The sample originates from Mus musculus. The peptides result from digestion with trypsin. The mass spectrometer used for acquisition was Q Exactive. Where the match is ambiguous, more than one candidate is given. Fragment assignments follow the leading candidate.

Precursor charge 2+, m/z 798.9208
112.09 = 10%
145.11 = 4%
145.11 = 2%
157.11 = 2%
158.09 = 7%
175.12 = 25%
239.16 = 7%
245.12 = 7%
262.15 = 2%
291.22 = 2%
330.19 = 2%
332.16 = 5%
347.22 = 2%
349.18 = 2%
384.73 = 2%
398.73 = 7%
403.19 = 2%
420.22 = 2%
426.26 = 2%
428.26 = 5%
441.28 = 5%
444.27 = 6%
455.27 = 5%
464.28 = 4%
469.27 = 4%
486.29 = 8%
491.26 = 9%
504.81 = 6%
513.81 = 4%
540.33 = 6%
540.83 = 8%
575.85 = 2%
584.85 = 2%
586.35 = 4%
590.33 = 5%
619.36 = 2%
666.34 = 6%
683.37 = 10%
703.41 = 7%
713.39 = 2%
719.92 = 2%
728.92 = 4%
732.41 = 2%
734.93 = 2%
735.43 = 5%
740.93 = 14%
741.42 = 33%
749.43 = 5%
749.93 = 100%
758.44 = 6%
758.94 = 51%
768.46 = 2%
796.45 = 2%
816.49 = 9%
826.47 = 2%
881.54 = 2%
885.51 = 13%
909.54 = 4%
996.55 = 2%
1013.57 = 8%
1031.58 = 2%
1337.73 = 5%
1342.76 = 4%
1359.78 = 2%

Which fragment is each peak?
175.12: y1 +R
262.15: y2 +S
349.18: y3 +S
420.22: y4 +A
491.26: y5 +A
590.33: y6 +V
703.41: y7 +I
816.49: y8 +I
330.19: b2 +[iTRAQ4plex]-GQ
486.29: b3 +R
157.11: y1-H2O
158.09: y1-NH3
245.12: y2-NH3
332.16: y3-NH3
403.19: y4-NH3
885.51: y9-H3PO4
1013.57: y10-H3PO4
469.27: b3-NH3
683.37: b5-H3PO4
796.45: b6-H3PO4
398.73: b6-H3PO4++
909.54: b7-H3PO4
455.27: b7-H3PO4++
504.81: b8-H3PO4++
540.33: b9-H3PO4++
575.85: b10-H3PO4++
619.36: b11-H3PO4++
749.93: prec-H3PO4++
112.09: imm(R-NH3)
145.11: whole tag

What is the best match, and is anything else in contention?
#1 [iTRAQ4plex]-GQRQS[Phospho]IIVAASSR [confident, 99%]

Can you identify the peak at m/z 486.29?
The peak at m/z 486.29 is b3: the first 3 residues (GQR), charge 1+.

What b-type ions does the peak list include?
b2 and b3.

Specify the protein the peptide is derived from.
FERM, ARHGEF and pleckstrin domain-containing protein 1 (Farp1, F8VPU2), residues 832 to 844.